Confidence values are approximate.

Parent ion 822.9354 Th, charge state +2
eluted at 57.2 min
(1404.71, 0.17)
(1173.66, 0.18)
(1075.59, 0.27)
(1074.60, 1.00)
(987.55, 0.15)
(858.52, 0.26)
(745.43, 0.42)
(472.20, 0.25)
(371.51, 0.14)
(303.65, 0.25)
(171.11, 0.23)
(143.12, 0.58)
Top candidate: AVADDVSELSALLWR
Certainty: 90%
Chemical formula: C73H117N19O24
Intensity explained: 79%
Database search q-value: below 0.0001
Assigned peaks: 143.12 -> a_2, 171.11 -> b_2, 472.20 -> b_5, 745.43 -> y_6, 858.52 -> y_7, 987.55 -> y_8, 1074.60 -> y_9, 1173.66 -> y_10

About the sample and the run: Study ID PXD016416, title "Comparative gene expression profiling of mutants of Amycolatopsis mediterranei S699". Taxon: Amycolatopsis mediterranei S699. Sample details: material: cells. Proteins were digested with trypsin. Recorded on Q Exactive.